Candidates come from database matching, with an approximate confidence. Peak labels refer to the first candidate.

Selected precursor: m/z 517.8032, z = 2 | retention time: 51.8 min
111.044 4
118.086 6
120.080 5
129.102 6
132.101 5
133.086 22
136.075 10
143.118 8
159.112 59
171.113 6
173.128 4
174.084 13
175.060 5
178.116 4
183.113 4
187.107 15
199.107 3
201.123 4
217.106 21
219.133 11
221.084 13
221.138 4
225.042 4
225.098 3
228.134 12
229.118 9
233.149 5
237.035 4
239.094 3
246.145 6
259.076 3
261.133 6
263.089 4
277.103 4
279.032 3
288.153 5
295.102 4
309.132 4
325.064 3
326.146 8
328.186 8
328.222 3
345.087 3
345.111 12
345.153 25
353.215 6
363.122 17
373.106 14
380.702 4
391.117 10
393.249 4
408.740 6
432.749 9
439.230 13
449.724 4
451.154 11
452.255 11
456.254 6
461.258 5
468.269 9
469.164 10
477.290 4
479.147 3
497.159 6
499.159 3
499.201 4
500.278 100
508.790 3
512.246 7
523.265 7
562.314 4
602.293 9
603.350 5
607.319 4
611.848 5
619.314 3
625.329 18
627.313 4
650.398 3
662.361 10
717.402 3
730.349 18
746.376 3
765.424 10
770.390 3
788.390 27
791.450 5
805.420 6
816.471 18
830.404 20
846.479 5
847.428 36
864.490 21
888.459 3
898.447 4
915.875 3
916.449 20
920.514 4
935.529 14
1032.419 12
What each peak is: 132.10 = y1 | 219.13 = y2 | 650.40 = y5 | 765.42 = y6 | 864.49 = y7 | 432.75 = y7++ | 935.53 = y8 | 468.27 = y8++ | 171.11 = b2 | 816.47 = b7 | 408.74 = b7++ | 452.26 = b8++ | 201.12 = y2-H2O | 846.48 = y7-H2O | 143.12 = a2 | 120.08 = Imm-F
Interpretation: VAVDRFKSL
Posterior probability: 99%
Modified residues: none | Elemental formula: C47H79N13O13 | Explained intensity: 15% | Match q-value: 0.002 | Residues whose order the peaks leave open: R5-K7

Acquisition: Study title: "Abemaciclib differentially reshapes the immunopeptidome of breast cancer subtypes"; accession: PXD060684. The sample analysed here came from Homo sapiens. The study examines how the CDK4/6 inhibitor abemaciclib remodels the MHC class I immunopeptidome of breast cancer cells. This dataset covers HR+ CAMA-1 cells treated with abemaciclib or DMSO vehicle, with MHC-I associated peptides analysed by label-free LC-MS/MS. Sample details: strain: CAMA-1; material: cell line; health: breast adenocarcinoma (HR+); treatment: abemaciclib. Which protease was used? None; the peptides were measured undigested. For these measurements the instrument was LTQ FT.